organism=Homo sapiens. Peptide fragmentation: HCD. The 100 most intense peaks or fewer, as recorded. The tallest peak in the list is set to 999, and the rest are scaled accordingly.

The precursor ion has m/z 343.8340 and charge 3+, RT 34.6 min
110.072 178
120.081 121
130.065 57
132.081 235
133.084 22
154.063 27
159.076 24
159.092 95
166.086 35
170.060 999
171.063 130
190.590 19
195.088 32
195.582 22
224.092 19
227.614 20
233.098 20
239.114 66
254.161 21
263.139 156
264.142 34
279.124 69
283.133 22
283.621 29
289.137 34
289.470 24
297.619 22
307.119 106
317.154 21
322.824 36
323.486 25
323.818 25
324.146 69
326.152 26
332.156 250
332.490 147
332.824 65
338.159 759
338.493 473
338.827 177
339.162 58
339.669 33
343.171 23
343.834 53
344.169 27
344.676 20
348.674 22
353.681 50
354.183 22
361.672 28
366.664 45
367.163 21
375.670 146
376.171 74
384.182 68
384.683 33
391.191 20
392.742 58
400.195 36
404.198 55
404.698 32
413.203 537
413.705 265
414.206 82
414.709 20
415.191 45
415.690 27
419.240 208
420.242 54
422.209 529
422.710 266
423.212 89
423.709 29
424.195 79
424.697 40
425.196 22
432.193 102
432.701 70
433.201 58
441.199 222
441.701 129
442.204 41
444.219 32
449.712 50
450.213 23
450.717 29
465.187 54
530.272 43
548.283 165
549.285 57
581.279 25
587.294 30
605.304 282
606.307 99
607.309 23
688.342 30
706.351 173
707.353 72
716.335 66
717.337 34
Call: WHTGERPF
Confidence: 99%
PTMs: none
Formula: C48H64N14O12
Monoisotopic mass: 1028.4828 Da
Backbone bonds with an ion: 7 of 7
Observed mass: 1028.480 Da
Residues whose order the peaks leave open: none
Ion assignments: 338.16 precursor-NH3+++, 413.20 y7-H2O++, 422.21 y7++, 338.49 precursor-NH3+++ 13C, 605.30 y5, 422.71 y7++ 13C, 413.71 y7-H2O++ 13C, 419.24 y3, 110.07 immonium H, 338.83 precursor-NH3+++ 13C2, 706.35 y6, 548.28 y4, 263.14 y2, 375.67 b6-NH3++, 120.08 immonium F, 606.31 y5 13C, 159.09 immonium W, 423.21 y7++ 13C2, 414.21 y7-H2O++ 13C2, 424.20 b7-NH3++, 376.17 b6-NH3++ 13C, 707.35 y6 13C, 324.15 b2, 384.18 b6++, 239.11 int. HT, 339.16 precursor-NH3+++ 13C3, 549.29 y4 13C, 420.24 y3 13C, 343.83 precursor+++, 353.68 y6++, 530.27 y4-H2O, 424.70 b7-NH3++ 13C, 166.09 y1, 264.14 y2 13C, 384.68 b6++ 13C, 444.22 int. TGER, 587.29 y5-H2O, 688.34 y6-H2O, 423.71 y7++ 13C3, 344.17 precursor+++ 13C, 159.08 int. TG, 343.17 int. GER, 607.31 y5 13C2, 425.20 b7-NH3++ 13C2, 354.18 y6++ 13C, 254.16 int. RP, 414.71 y7-H2O++ 13C3